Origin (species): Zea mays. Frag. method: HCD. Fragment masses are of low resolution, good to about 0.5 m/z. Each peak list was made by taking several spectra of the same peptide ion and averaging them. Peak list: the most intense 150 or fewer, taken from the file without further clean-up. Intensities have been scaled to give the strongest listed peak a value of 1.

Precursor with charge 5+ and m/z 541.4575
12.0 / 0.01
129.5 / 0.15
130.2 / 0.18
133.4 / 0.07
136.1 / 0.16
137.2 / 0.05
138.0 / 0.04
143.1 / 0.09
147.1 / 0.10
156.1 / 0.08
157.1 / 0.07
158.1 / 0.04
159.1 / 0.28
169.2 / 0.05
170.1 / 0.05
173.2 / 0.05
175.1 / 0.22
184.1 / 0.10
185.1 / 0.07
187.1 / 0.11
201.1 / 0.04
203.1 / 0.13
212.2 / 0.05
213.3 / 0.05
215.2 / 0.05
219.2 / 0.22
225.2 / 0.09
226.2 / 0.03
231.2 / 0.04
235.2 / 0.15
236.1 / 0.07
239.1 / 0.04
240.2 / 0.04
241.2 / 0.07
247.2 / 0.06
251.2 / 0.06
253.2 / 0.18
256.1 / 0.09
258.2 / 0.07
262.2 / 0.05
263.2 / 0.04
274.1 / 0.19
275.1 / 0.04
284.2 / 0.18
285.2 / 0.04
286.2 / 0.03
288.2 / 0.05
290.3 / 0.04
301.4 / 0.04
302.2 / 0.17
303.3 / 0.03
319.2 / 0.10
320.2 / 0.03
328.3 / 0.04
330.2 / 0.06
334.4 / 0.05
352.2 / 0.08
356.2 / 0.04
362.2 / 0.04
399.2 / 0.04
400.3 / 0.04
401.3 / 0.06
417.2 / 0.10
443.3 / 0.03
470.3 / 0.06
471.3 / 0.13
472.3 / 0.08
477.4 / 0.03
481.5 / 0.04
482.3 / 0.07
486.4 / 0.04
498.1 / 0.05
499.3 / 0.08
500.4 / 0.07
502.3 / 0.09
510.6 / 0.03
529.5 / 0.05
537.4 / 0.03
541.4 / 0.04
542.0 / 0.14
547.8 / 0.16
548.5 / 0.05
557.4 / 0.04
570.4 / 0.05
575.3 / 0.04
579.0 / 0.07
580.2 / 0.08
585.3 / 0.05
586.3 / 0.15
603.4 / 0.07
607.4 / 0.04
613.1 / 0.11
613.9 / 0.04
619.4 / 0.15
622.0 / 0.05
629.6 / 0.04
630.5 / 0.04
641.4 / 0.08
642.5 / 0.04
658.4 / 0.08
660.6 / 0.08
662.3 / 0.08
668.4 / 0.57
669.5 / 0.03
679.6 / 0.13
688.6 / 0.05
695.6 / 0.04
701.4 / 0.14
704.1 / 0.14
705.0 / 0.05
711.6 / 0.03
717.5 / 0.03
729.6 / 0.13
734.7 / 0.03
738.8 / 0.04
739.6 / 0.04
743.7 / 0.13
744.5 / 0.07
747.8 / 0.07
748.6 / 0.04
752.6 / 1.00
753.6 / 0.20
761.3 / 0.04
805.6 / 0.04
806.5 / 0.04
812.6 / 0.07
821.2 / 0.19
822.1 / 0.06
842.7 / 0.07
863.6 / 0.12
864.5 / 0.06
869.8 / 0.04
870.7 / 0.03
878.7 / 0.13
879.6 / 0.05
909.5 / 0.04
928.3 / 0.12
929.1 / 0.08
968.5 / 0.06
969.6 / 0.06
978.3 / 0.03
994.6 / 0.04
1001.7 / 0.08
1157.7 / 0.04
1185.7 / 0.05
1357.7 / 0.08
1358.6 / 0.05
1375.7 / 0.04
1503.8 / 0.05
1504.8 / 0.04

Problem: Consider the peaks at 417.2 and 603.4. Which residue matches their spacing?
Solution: The difference is 186.2, which corresponds to tryptophan (W), residue mass 186.1.

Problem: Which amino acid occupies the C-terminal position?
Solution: Lysine, symbol K.

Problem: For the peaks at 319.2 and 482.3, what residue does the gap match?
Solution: Difference 163.1, in line with tyrosine (Y) (residue mass 163.1).

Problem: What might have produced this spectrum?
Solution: DSVDWVFVDHPSYHRPGNLYGDK
Chance of being right: 99%

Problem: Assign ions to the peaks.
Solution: 752.6 -> y13++, 668.4 -> y17+++, 159.1 -> immonium W, 175.1 -> a2, 274.1 -> a3, 821.2 -> y14++, 284.2 -> b3-H2O, 547.8 -> y14+++, 136.1 -> immonium Y, 619.4 -> y16+++, 701.4 -> y18+++, 704.1 -> y12++, 203.1 -> b2, 878.7 -> y15++, 928.3 -> y16++, 863.6 -> y8 or y22+++, 319.2 -> y3, 417.2 -> b4, 147.1 -> y1, 502.3 -> y13+++, 482.3 -> y4, 603.4 -> b5, 262.2 -> y2, 1503.8 -> y13, 1504.8 -> y13 13C